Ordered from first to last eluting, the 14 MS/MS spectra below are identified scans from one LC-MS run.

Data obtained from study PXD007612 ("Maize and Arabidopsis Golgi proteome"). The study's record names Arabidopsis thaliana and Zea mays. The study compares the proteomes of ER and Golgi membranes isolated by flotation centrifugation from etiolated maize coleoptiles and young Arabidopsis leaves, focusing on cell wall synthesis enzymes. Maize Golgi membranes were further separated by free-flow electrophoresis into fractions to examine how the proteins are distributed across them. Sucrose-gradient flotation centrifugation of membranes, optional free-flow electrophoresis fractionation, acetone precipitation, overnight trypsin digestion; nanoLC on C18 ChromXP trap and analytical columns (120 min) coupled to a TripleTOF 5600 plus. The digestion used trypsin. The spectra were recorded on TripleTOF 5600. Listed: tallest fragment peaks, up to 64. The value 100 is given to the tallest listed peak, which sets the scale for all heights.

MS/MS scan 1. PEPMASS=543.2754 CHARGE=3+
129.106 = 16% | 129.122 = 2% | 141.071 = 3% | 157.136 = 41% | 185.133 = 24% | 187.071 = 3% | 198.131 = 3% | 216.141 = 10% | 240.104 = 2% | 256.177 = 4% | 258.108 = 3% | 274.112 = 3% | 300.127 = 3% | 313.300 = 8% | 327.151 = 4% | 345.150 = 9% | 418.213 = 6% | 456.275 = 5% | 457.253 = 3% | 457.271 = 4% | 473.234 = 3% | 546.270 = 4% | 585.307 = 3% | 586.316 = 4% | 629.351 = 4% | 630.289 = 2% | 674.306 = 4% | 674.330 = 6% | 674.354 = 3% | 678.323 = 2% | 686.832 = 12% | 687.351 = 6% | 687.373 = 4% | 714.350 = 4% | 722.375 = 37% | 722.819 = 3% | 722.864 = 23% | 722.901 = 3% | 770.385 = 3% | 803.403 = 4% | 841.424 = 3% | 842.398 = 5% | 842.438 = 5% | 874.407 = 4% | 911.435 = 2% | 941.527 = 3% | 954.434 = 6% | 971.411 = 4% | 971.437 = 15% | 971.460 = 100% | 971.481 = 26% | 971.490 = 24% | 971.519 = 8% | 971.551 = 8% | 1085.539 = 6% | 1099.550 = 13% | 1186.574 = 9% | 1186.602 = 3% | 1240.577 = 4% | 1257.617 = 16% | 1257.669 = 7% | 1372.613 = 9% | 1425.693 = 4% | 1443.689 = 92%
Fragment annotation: {"y3 +NER": 418.213, "y4 +Q": 546.270, "y5 +Q": 674.330, "y7 +AE": 874.407, "y8 +P": 971.460, "y9 +K": 1099.550, "y10 +S": 1186.574, "y11 +A": 1257.617, "y12 +D": 1372.613, "y12²⁺": 686.832, "y13 +A": 1443.689, "y13²⁺": 722.375, "b2 +AI": 185.133, "b3 +A": 256.177, "y8-NH3": 954.434, "y10-NH3²⁺": 585.307, "y11-NH3": 1240.577, "y12-NH3²⁺": 678.323, "y13-H2O": 1425.693, "y14-NH3²⁺": 770.385, "a2": 157.136, "internal AD": 187.071, "internal EQ": 258.108}
Proposed peptide: AIADASKPAEQQNER (prob. 0.99)
PTMs: none | Formula: C66H110N22O26 | Observed mass: 1626.804 Da | Order not fixed by the main ion series: A1-I2, A9-E10, N13-R15

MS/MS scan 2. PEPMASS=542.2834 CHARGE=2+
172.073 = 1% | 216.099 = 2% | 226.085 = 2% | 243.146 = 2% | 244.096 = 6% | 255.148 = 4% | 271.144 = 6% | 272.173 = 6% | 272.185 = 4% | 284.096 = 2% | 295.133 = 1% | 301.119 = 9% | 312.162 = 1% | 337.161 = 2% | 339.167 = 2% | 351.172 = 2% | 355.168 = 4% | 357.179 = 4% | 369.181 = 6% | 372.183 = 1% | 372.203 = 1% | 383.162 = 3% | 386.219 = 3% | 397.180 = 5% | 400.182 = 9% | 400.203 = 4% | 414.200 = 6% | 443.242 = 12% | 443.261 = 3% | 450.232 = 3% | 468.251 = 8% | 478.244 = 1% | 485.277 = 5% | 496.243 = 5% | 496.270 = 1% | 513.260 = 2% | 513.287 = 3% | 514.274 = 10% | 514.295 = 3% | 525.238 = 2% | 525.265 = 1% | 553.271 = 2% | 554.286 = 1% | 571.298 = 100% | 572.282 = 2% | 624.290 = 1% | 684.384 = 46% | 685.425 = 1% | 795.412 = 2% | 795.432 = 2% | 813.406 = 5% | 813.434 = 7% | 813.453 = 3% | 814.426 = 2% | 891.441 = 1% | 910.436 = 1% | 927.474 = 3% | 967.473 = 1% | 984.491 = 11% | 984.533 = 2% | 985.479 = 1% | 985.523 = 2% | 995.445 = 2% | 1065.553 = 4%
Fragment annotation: {"y2 +PR": 272.173, "y3 +N": 386.219, "y4 +G": 443.242, "y5 +A": 514.274, "y6 +G": 571.298, "y7 +L": 684.384, "y8 +E": 813.434, "y9 +N": 927.474, "y10 +G": 984.491, "b3 +VGN": 271.144, "b4 +E": 400.182, "b5 +L": 513.260, "y2-NH3": 255.148, "y3-NH3": 369.181, "y6-NH3": 554.286, "y8-H2O": 795.412, "y9-NH3": 910.436, "y10-NH3": 967.473, "b4-NH3": 383.162, "b5-NH3": 496.243, "b6-NH3": 553.271, "b7-NH3": 624.290, "b10-H2O": 891.441, "a3": 243.146, "a5": 485.277, "internal GN": 172.073, "internal NE-CO": 216.099, "internal NE-H2O": 226.085, "internal NE": 244.096, "internal GNE": 301.119, "internal NEL-H2O": 339.167, "internal NEL": 357.179, "internal GNEL": 414.200, "y8 M+1": 814.426, "y10 M+1": 985.479}
Proposed peptide: VGNELGAGNPR (prob. 0.99)
PTMs: none | Formula: C44H74N16O16 | Observed mass: 1082.552 Da | Order not fixed by the main ion series: P10-R11

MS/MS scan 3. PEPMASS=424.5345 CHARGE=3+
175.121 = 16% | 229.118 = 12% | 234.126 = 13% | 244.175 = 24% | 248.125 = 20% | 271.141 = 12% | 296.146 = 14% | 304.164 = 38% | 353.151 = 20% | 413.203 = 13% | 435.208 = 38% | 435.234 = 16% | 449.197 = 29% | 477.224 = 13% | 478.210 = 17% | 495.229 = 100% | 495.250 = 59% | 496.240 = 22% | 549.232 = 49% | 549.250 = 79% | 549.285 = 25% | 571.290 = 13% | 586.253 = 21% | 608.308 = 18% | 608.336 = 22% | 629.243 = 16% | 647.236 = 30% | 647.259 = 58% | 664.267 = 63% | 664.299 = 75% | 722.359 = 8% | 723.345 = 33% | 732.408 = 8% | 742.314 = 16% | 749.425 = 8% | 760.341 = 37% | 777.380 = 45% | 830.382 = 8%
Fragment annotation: {"y1 +R": 175.121, "y2 +E": 304.164, "y3 +M": 435.208, "y4 +N": 549.250, "y5 +D": 664.267, "y6 +L": 777.380, "b3 +SHQ": 353.151, "b5 +AA": 495.229, "b5²⁺": 248.125, "b6 +L": 608.308, "b7 +D": 723.345, "b10²⁺ +NME": 549.232, "y5-NH3": 647.236, "y6-NH3": 760.341, "y7-H2O": 830.382, "b5-H2O": 477.224, "b5-NH3": 478.210, "b6-NH3²⁺": 296.146, "internal LD": 229.118, "internal QAA": 271.141, "b5 M+1": 496.240}
Proposed peptide: SHQAALDNMER (prob. 0.99)
PTMs: none | Formula: C50H82N18O19S | Observed mass: 1270.582 Da | Order not fixed by the main ion series: S1-Q3

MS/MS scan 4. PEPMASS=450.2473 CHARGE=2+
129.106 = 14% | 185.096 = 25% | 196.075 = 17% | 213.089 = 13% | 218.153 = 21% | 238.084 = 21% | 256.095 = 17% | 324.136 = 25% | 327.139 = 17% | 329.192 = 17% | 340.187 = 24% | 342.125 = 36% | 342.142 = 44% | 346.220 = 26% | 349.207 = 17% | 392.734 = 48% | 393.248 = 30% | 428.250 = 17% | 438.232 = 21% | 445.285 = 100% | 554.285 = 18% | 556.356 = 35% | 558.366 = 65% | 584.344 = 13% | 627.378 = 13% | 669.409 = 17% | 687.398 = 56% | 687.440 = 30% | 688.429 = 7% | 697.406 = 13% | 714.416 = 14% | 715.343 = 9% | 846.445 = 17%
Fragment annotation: {"y2 +AK": 218.153, "y3 +Q": 346.220, "y4 +V": 445.285, "y5 +L": 558.366, "y6 +E": 687.398, "y7²⁺ +P": 392.734, "b2 +DP": 213.089, "b3 +E": 342.125, "b5 +LV": 554.285, "y1-H2O": 129.106, "y3-NH3": 329.192, "y4-NH3": 428.250, "y6-H2O": 669.409, "a2": 185.096, "internal PEL": 340.187}
Proposed peptide: DPELVQAK (prob. 0.99)
PTMs: none | Formula: C39H66N10O14 | Observed mass: 898.480 Da | Order not fixed by the main ion series: A7-K8

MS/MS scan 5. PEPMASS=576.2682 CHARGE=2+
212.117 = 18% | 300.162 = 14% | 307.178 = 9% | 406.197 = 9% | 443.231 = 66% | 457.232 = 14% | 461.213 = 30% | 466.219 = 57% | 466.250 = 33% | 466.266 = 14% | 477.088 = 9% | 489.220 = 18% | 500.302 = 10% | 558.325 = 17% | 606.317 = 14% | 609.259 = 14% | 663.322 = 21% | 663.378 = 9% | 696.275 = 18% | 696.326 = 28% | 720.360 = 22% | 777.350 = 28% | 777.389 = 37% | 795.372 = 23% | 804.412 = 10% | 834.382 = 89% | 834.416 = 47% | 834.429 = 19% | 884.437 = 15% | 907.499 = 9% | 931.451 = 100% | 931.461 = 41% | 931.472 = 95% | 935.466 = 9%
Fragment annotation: {"y5": 443.231, "y6 +Y": 606.317, "y7 +G": 663.322, "y8 +G": 720.360, "y9 +G": 777.350, "y10 +G": 834.382, "y11 +P": 931.451, "y11²⁺": 466.219, "b6": 489.220, "a6": 461.213}
Proposed peptide: GYPGGGGYPGGGR (prob. 0.99)
PTMs: none | Formula: C50H70N16O16 | Observed mass: 1150.522 Da | Order not fixed by the main ion series: G1-Y2, P9-R13

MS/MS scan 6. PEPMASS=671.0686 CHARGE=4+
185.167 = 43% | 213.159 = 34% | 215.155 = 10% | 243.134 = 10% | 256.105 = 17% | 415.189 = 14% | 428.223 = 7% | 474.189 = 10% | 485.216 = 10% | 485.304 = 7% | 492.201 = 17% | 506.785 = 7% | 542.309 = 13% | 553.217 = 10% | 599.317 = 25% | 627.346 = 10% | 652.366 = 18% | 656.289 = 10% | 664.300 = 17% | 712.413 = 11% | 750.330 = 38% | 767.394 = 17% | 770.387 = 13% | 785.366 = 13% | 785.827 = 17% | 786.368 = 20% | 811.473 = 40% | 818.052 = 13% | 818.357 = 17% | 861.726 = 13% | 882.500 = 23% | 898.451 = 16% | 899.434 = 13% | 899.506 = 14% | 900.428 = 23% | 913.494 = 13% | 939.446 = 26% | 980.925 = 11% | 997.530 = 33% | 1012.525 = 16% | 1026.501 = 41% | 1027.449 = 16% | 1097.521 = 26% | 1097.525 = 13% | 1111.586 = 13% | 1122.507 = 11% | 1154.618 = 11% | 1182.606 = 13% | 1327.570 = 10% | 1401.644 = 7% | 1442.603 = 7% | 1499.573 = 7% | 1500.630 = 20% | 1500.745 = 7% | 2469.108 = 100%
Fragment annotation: {"y5": 492.201, "y9": 939.446, "y10 +S": 1026.501, "y11 +A": 1097.521, "y13 +TE": 1327.570, "y13²⁺": 664.300, "y14 +D": 1442.603, "y15²⁺ +G": 750.330, "y16²⁺ +A": 785.827, "y24": 2469.108, "b2 +VL": 213.159, "b5 +EER": 627.346, "b7 +LA": 811.473, "b8 +A": 882.500, "b9 +D": 997.530, "b10 +N": 1111.586, "b11 +A": 1182.606, "y5-H2O": 474.189, "a2": 185.167, "a11": 1154.618, "internal LE": 243.134, "internal EER": 415.189}
Proposed peptide: VLEERLAADNAGDTEASPRGHGTAED (prob. 0.99)
PTMs: none | Formula: C108H173N35O45 | Observed mass: 2680.245 Da | Order not fixed by the main ion series: V1-L2, E3-R5, L6-A7, T14-E15, P18-H21, G22-D26

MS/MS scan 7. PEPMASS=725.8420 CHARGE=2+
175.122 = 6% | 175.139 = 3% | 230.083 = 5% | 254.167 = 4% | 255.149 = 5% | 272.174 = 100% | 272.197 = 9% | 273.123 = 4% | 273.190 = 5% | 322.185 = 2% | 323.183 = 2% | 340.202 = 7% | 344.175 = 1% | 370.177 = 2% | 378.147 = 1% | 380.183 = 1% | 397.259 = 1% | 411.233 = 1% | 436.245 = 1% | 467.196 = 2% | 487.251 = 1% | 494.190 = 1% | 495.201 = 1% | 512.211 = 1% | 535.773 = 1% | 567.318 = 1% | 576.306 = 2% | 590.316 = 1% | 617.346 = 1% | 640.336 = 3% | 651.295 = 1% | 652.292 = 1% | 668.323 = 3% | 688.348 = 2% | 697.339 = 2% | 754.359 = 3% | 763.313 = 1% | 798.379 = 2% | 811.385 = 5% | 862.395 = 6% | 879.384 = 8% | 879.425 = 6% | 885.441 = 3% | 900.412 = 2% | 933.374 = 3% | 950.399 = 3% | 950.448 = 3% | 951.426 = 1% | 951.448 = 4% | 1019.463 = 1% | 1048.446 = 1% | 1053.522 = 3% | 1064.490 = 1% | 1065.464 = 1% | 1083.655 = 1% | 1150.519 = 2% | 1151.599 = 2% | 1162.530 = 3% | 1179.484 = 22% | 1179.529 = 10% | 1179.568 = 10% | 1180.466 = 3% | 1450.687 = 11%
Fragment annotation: {"y1 +R": 175.122, "y2 +P": 272.174, "y5 +YFD": 697.339, "y6 +N": 811.385, "y8 +NK": 1053.522, "b3 +GGD": 230.083, "b6 +APN": 512.211, "b8 +KN": 754.359, "b10 +YF": 1064.490, "b11 +D": 1179.529, "y2-H2O": 254.167, "y2-NH3": 255.149, "y3-NH3": 370.177, "y12-H2O²⁺": 688.348, "b6-H2O": 494.190, "b6-NH3": 495.201, "b9-NH3": 900.412, "b11-NH3": 1162.530, "p": 1450.687, "internal PNK": 340.202}
Proposed peptide: GGDAPNKNYFDPR (prob. 0.99)
PTMs: none | Formula: C63H91N19O21 | Observed mass: 1449.669 Da | Order not fixed by the main ion series: G1-D3, A4-P5, Y9-F10

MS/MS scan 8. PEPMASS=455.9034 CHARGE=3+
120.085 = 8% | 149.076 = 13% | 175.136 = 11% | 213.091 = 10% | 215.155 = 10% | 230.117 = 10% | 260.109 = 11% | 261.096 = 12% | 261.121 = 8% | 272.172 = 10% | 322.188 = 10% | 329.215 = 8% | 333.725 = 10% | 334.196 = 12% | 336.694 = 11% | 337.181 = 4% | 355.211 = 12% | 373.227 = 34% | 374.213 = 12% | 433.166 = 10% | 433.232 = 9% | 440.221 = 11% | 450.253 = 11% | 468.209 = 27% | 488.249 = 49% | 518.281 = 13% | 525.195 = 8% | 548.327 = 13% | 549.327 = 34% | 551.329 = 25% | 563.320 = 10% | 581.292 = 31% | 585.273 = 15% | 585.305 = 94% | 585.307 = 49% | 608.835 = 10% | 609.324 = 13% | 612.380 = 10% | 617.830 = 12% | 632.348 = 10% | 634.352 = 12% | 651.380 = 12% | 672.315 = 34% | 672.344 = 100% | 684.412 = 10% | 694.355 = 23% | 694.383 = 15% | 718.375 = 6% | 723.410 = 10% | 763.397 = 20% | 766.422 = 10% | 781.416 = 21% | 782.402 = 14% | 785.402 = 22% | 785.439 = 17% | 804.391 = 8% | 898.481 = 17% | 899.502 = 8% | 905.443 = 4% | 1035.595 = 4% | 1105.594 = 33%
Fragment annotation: {"y2 +PR": 272.172, "y3 +T": 373.227, "y4 +D": 488.249, "y5 +P": 585.305, "y6 +S": 672.344, "y7 +I": 785.402, "y8 +L": 898.481, "y9 +H": 1035.595, "y9²⁺": 518.281, "y11²⁺ +QA": 617.830, "b2 +MQ": 260.109, "b4 +AH": 468.209, "b5 +L": 581.292, "b6 +I": 694.383, "b7 +S": 781.416, "y3-H2O": 355.211, "y11-H2O²⁺": 608.835, "y11-NH3²⁺": 609.324, "b7-H2O": 763.397, "internal PD": 213.091, "internal AHL": 322.188, "internal QAHL": 450.253}
Proposed peptide: MQAHLISPDTPR (prob. 0.99)
PTMs: none | Formula: C58H96N18O18S | Observed mass: 1364.688 Da | Order not fixed by the main ion series: P11-R12

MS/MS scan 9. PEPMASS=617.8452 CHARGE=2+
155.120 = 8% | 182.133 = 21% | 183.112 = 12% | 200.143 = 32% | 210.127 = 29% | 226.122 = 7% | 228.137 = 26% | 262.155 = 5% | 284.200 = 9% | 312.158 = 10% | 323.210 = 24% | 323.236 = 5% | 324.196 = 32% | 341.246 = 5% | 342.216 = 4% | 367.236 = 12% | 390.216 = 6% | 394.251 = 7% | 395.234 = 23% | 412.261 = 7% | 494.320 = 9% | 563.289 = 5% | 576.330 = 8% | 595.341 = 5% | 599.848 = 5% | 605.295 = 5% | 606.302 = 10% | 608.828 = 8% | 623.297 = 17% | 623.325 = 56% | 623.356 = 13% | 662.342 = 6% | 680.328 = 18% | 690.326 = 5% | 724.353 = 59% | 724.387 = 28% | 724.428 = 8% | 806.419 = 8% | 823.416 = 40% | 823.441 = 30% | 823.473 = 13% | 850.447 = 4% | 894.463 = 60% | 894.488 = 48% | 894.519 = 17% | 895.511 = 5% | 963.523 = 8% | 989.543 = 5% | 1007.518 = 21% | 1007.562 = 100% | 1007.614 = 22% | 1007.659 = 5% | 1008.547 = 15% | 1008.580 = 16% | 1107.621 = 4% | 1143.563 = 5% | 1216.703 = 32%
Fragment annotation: {"y2 +SR": 262.155, "y5 +PTY": 623.325, "y5²⁺": 312.158, "y7 +VT": 823.441, "y8 +A": 894.463, "y9 +L": 1007.562, "b2 +QV": 228.137, "b4 +LA": 412.261, "y5-NH3": 606.302, "y7-NH3": 806.419, "y9-H2O": 989.543, "b2-H2O": 210.127, "b3-H2O": 323.210, "b3-NH3": 324.196, "b4-H2O": 394.251, "b4-NH3": 395.234, "b6-NH3": 595.341, "a2": 200.143, "internal VLA": 284.200}
Proposed peptide: QVLAVTPTYSR (prob. 0.99)
PTMs: none | Formula: C55H91N15O17 | Observed mass: 1233.676 Da | Order not fixed by the main ion series: Q1-V2, V5-T6, P7-Y9, S10-R11

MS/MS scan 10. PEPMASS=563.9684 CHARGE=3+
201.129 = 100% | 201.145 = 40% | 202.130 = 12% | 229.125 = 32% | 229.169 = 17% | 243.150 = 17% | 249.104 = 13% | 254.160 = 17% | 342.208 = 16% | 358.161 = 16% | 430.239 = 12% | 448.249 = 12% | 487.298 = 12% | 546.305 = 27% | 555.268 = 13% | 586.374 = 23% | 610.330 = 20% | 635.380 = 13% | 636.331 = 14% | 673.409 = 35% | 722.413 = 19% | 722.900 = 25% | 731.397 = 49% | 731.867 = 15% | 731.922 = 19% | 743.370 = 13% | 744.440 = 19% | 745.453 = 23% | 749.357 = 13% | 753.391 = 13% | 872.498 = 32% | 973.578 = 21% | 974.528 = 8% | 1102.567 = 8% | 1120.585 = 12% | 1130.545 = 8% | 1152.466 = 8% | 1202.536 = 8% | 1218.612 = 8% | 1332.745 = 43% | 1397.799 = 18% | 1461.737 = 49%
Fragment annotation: {"y4": 487.298, "y5 +V": 586.374, "y6 +S": 673.409, "y7 +A": 744.440, "y8 +Q": 872.498, "y9 +T": 973.578, "y10 +M[Oxidation]": 1120.585, "y11²⁺ +V": 610.330, "y12 +L": 1332.745, "y13²⁺ +E": 731.397, "b2 +DI": 229.125, "b3 +E": 358.161, "y10-H2O": 1102.567, "y13-CH4SO": 1397.799, "y13-NH3²⁺": 722.900, "a2": 201.129, "internal RP": 254.160, "internal ELV": 342.208, "internal SVSR": 430.239, "a2 M+1": 202.130}
Proposed peptide: DIELVM[Oxidation]TQASVSRPK (prob. 0.99)
PTMs: oxidation on M6 | Formula: C71H124N20O25S | Observed mass: 1688.883 Da | Order not fixed by the main ion series: D1-I2, S12-K15

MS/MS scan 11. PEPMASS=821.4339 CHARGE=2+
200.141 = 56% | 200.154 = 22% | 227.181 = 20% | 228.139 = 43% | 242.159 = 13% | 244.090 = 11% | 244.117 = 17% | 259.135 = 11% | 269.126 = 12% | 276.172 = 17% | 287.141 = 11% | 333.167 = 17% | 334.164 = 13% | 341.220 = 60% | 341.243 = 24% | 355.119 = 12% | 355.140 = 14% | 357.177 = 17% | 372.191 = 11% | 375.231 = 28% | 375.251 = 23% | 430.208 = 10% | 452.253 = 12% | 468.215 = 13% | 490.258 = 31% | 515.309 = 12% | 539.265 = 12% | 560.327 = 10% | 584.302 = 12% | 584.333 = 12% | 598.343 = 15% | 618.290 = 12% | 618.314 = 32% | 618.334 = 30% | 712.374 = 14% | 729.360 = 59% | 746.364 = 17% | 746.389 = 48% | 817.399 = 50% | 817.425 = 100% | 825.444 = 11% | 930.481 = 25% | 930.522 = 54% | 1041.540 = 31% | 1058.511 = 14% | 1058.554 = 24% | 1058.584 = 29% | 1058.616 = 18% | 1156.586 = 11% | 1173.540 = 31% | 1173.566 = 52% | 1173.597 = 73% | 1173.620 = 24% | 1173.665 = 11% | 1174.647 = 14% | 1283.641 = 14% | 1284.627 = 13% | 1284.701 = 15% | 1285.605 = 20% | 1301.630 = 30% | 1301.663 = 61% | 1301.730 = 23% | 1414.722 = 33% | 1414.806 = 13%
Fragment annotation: {"y2 +TR": 276.172, "y3 +V": 375.231, "y4 +D": 490.258, "y6 +GA": 618.314, "y7 +Q": 746.389, "y8 +A": 817.425, "y9 +L": 930.481, "y10 +Q": 1058.554, "y11 +D": 1173.597, "y12 +Q": 1301.630, "y13 +L": 1414.722, "b2 +NL": 228.139, "b3 +L": 341.220, "b5 +QD": 584.302, "b6 +Q": 712.374, "b7 +L": 825.444, "y2-NH3": 259.135, "y7-NH3": 729.360, "y10-NH3": 1041.540, "y11-NH3": 1156.586, "y12-H2O": 1283.641, "y12-NH3": 1284.627, "b4-NH3": 452.253, "a2": 200.141, "internal QD": 244.090, "internal LQD": 357.177}
Proposed peptide: NLLQDQLAQGADVTR (prob. 0.99)
PTMs: none | Formula: C68H116N22O25 | Observed mass: 1640.853 Da | Order not fixed by the main ion series: N1-L2, G10-A11, T14-R15

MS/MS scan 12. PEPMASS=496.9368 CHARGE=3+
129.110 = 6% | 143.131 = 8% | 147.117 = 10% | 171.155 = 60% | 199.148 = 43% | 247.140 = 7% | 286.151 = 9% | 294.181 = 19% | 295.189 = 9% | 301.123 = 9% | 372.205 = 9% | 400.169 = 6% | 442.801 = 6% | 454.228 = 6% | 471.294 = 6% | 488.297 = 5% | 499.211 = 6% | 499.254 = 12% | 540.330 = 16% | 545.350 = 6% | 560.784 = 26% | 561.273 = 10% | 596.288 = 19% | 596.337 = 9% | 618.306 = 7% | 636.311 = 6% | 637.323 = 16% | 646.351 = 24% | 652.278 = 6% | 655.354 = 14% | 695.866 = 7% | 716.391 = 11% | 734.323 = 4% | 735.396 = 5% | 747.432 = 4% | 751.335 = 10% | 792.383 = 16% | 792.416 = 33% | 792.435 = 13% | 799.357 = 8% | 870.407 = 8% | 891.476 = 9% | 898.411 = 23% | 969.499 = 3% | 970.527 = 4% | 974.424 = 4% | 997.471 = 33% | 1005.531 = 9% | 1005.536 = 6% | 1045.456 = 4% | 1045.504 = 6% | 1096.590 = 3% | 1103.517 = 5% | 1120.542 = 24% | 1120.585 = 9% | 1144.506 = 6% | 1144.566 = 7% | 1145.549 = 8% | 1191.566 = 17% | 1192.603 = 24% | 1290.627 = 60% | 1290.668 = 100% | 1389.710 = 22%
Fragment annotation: {"y1 +K": 147.117, "y2 +F": 294.181, "y4 +FV": 540.330, "y5 +D": 655.354, "y6 +H": 792.416, "y7 +V": 891.476, "y8 +N": 1005.531, "y9 +D": 1120.542, "y9²⁺": 560.784, "y10 +A": 1191.566, "y10²⁺": 596.288, "y11 +V": 1290.668, "y12 +V": 1389.710, "b2 +VV": 199.148, "b10": 1096.590, "y5-H2O": 637.323, "y9-NH3": 1103.517, "a2": 171.155, "internal ADN": 301.123, "internal HDF": 400.169, "y2 M+1": 295.189}
Proposed peptide: VVVADNVHDFVFK (prob. 0.99)
PTMs: none | Formula: C70H105N17O19 | Observed mass: 1487.789 Da | Order not fixed by the main ion series: none

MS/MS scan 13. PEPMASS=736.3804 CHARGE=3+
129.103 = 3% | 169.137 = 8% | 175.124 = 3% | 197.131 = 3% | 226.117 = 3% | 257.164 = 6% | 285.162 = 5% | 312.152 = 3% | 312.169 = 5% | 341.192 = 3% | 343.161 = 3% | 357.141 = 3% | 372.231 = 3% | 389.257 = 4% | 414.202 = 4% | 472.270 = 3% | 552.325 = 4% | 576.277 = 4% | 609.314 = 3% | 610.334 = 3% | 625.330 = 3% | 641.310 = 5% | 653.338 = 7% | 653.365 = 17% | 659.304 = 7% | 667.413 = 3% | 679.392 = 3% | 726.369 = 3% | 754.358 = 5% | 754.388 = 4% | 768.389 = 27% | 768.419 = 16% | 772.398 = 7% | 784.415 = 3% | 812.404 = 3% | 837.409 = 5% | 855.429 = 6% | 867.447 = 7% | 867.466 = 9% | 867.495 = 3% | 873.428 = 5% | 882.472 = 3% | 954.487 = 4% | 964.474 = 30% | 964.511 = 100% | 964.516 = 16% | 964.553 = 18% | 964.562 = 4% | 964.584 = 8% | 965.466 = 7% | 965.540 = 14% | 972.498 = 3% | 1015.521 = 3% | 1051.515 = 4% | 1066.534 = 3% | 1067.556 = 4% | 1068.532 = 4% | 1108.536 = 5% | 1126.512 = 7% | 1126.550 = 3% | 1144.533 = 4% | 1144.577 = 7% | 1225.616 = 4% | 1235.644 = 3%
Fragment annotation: {"y1 +R": 175.124, "y3 +LT": 389.257, "y4 +Y": 552.325, "y5 +T": 653.365, "y6 +D": 768.389, "y7 +V": 867.466, "y8 +P": 964.511, "y11 +DGV": 1235.644, "y21²⁺": 1068.532, "b4": 285.162, "b5 +E": 414.202, "b8 +SGT": 659.304, "b9 +L": 772.398, "b10 +T": 873.428, "b11 +V": 972.498, "b13 +DG": 1144.533, "y3-NH3": 372.231, "y11-H2O²⁺": 609.314, "b8-H2O": 641.310, "b9-H2O": 754.358, "b10-H2O": 855.429, "b11-H2O": 954.487, "b13-H2O": 1126.550, "b14-H2O": 1225.616, "a4": 257.164, "internal VP-CO": 169.137, "internal VP": 197.131, "internal GGVE": 343.161, "internal PVDTY": 576.277}
Proposed peptide: AGGVESGTLTVDGVPVDTYLTR (prob. 0.99)
PTMs: none | Formula: C95H155N25O35 | Observed mass: 2206.119 Da | Order not fixed by the main ion series: G2-V4, S6-T8, D12-G13, L20-T21

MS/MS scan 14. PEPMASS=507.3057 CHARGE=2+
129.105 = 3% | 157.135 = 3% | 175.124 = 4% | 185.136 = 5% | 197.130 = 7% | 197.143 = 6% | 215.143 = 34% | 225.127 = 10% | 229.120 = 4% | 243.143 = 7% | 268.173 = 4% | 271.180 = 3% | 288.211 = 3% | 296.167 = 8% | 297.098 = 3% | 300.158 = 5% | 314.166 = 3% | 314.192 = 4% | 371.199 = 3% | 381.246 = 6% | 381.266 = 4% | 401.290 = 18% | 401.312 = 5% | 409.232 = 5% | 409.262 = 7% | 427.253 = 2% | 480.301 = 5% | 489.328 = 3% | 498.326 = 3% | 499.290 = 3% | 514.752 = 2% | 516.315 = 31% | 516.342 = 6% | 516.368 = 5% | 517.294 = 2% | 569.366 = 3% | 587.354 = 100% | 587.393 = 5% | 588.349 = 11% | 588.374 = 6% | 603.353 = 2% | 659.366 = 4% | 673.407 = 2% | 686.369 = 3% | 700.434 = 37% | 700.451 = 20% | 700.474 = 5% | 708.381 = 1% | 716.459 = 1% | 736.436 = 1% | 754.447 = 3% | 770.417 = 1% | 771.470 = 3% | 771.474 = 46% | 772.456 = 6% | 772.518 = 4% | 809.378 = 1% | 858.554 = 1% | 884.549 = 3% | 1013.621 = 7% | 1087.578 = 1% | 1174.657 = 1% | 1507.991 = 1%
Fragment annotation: {"y1 +R": 175.124, "y2 +I": 288.211, "y3 +L": 401.290, "y4 +D": 516.315, "y5 +A": 587.354, "y6 +L": 700.434, "y7 +A": 771.474, "y8 +L": 884.549, "b2 +EL": 243.143, "b3 +A": 314.166, "b4 +L": 427.253, "y2-NH3": 271.180, "y4-NH3": 499.290, "y7-NH3": 754.447, "b2-H2O": 225.127, "b3-H2O": 296.167, "b4-H2O": 409.232, "b5-H2O": 480.301, "b7-H2O": 708.381, "a2": 215.143, "internal DL": 229.120, "internal LAD": 300.158, "internal ALAD": 371.199, "y5 M+1": 588.349}
Proposed peptide: ELALADLIR (prob. 0.99)
PTMs: none | Formula: C45H80N12O14 | Observed mass: 1012.597 Da | Order not fixed by the main ion series: none